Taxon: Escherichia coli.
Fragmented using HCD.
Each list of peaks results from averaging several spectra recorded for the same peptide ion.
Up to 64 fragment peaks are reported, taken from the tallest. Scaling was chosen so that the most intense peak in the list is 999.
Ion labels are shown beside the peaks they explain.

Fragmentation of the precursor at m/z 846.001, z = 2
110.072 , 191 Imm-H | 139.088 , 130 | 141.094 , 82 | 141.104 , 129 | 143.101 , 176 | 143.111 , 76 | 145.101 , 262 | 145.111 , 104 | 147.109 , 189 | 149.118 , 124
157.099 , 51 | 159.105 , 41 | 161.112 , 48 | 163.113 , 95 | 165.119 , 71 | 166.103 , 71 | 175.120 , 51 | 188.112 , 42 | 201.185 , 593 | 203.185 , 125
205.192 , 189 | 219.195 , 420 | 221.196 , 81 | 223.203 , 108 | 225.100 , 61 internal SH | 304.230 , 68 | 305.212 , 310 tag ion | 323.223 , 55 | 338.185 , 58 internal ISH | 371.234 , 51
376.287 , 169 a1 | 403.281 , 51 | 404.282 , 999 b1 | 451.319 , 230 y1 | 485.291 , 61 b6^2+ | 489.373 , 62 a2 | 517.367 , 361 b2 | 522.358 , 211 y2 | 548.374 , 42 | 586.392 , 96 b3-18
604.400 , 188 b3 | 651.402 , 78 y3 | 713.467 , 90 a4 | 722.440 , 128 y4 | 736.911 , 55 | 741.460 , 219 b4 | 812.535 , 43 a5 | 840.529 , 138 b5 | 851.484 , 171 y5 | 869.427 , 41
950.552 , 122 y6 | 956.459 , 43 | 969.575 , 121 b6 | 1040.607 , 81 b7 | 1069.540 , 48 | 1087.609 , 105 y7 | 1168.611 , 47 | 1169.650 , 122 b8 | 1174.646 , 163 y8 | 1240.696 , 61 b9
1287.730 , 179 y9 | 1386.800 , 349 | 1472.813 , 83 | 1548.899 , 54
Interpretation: (+304.21)-VISHVEAEAK(+304.21)
Confidence: very strong
Modifications: an iTRAQ 8-plex tag on the N-terminus and an iTRAQ 8-plex tag on K10
Molecular formula: C61[13C]14H127N19[15N]2O22
Intensity explained: 53%
Backbone bonds with an ion: 9 of 9